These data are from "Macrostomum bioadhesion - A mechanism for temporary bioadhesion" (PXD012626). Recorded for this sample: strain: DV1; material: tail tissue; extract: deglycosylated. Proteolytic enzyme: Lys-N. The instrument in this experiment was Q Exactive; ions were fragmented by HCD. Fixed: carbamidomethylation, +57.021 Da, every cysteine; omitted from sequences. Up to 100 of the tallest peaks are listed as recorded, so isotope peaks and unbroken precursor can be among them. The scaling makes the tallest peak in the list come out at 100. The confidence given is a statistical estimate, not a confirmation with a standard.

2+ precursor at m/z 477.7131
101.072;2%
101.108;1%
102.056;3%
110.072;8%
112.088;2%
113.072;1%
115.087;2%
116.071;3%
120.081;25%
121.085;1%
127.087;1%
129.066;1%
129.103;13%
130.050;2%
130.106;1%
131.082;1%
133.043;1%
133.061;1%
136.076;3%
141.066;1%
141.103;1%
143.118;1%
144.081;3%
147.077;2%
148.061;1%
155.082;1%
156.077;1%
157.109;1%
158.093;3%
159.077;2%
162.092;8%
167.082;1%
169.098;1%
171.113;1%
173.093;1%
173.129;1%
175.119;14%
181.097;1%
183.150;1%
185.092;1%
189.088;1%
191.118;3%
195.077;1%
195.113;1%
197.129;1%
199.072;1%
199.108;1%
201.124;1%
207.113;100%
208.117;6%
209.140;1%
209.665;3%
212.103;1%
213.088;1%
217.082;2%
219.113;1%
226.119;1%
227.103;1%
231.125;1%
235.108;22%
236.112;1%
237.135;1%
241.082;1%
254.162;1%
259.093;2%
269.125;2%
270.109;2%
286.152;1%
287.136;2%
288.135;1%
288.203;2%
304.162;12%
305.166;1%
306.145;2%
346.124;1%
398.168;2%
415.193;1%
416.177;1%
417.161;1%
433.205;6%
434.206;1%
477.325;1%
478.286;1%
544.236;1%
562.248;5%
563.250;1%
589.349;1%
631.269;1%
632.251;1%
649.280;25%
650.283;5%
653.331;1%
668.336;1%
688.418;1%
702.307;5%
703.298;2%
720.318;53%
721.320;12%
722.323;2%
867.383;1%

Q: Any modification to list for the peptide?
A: No reportable modification.

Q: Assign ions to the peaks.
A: imm. E = 102.056, imm. R-NH3 = 112.088, imm. F = 120.081, imm. F 13C = 121.085, AS-CO internal = 131.082, AS-H2O internal = 141.066, y(1)-H2O = 157.109, y(1)-NH3 = 158.093, AS internal = 159.077, y(1) = 175.119, SE-CO internal = 189.088, FA-CO internal = 191.118, SE-H2O internal = 199.072, a(2) = 207.113, a(2) 13C = 208.117, SE internal = 217.082, FA internal = 219.113, b(2) = 235.108, b(2) 13C = 236.112, EE-H2O internal = 241.082, EE internal = 259.093, y(2)-H2O = 286.152, y(2)-NH3 = 287.136, b(3)-H2O = 288.135, y(2) = 304.162, y(2) 13C = 305.166, b(3) = 306.145, SEE internal = 346.124, y(3)-H2O = 415.193, y(3)-NH3 = 416.177, ASEE internal = 417.161, y(3) = 433.205, y(3) 13C = 434.206, y(4)-H2O = 544.236, y(4) = 562.248, y(4) 13C = 563.250, y(5)-H2O = 631.269, y(5)-NH3 = 632.251, y(5) = 649.280, y(5) 13C = 650.283, y(6)-H2O = 702.307, y(6) = 720.318, y(6) 13C = 721.320, y(6) 13C2 = 722.323, y(7) = 867.383

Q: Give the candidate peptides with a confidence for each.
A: SFASEEER [very strong]

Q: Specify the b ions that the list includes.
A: b2 and b3.

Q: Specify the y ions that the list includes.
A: y1, y2, y3, y4, y5, y6 and y7.

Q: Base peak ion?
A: The m/z 207.113 peak is a(2), meaning the first 2 residues (SF), charge 1+, minus CO.